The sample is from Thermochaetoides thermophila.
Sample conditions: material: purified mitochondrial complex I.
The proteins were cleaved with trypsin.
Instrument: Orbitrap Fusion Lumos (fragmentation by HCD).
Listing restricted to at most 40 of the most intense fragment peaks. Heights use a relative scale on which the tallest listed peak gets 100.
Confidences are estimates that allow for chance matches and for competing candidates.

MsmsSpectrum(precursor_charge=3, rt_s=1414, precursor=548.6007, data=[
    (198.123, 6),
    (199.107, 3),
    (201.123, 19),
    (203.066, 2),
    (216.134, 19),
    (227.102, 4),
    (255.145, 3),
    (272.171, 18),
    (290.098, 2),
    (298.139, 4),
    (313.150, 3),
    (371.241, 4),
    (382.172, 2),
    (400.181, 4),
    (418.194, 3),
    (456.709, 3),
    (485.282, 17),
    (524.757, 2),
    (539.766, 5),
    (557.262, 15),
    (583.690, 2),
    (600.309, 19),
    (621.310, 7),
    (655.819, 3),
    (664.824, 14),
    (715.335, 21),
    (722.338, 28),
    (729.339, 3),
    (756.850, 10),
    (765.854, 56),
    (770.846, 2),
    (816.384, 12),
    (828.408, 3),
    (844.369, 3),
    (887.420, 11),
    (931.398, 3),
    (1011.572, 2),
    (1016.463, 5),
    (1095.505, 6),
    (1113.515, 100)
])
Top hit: LSDSKPEATDDNVPR
Confidence: confident, 99%
Modifications: none
Elemental formula: C67H110N20O28
Precursor error: +0.3 ppm
Share of listed intensity explained: 93%
Protein: BTB domain-containing protein (CTHT_0050450, G0SD17)
Residues: 767-781
Observed mass: 1642.780 Da
Matched peaks: int. SK-H2O 198.123, int. PE-CO 199.107, b2+ 201.123, int. SD 203.066, int. SK 216.134, int. PE 227.102, y2-NH3+ 255.145, y2+ 272.171, int. SDS 290.098, b3-H2O+ 298.139, y3+ 371.241, y7-NH3++ 400.181, int. SDSK 418.194, y4+ 485.282, y10++ 557.262, y5+ 600.309, y11++ 621.310, y12-H2O++ 655.819, y12++ 664.824, y6+ 715.335, y13++ 722.338, y14-H2O++ 756.850, y14++ 765.854, y7+ 816.384, b8+ 828.408, y8+ 887.420, y9+ 1016.463, y10-H2O+ 1095.505, y10+ 1113.515